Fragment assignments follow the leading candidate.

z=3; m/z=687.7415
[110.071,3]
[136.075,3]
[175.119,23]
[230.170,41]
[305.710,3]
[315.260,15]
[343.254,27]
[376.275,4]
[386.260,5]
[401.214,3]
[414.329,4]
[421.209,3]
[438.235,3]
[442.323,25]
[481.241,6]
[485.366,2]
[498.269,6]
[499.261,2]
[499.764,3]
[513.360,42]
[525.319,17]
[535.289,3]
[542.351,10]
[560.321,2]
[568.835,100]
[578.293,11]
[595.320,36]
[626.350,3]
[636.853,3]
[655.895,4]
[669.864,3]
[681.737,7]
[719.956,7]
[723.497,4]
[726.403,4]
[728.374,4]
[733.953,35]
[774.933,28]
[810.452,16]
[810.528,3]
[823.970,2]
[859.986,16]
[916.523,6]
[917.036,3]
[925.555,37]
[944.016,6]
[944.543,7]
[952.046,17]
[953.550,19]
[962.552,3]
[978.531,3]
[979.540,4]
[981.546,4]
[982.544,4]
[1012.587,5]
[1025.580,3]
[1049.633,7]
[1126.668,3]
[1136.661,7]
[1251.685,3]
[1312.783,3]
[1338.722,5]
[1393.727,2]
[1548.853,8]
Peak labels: 175.119 y1 | 401.214 y3 | 498.269 y4 | 595.320 y5 | 1049.633 y7 | 525.319 y7 2+ | 1136.661 y8 | 568.835 y8 2+ | 1251.685 y9 | 626.350 y9 2+ | 1338.722 y10 | 669.864 y10 2+ | 726.403 y11 2+ | 1548.853 y12 | 774.933 y12 2+ | 810.452 y13 2+ | 859.986 y14 2+ | 343.254 b1 | 442.323 b2 | 513.360 b3 | 723.497 b5 | 810.528 b6 | 925.555 b7 | 1012.587 b8 | 733.953 b10 2+ | 481.241 y4-NH3 | 578.293 y5-NH3 | 560.321 y8-NH3 2+ | 315.260 a1 | 414.329 a2 | 485.366 a3 | 681.737 parent-H2O 3+ | 421.209 PPPE internal | 542.351 SPK(tmt) internal | 230.170 whole tag
Top hit: (tmt)-IVAPLSDSPK(tmt)PPPER 0.99
PTMs: a TMT 6/10/11-plex tag on the N-terminus and a TMT 6/10/11-plex tag on K10
Chemical formula: C88[13C]8H159N21[15N]2O26
Calculated monoisotopic mass: 2060.2036 Da
Precursor error: -0.4 ppm
Source protein: 6-phosphogluconolactonase (PGLS, A0ABI8AAT1)
Protein positions: 172-186
Protein's organism: Felis catus

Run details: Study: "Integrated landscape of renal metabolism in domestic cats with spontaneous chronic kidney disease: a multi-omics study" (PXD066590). The sample originates from Felis catus. The protein sample was treated with trypsin for digestion. The spectra were recorded on Orbitrap Fusion Lumos.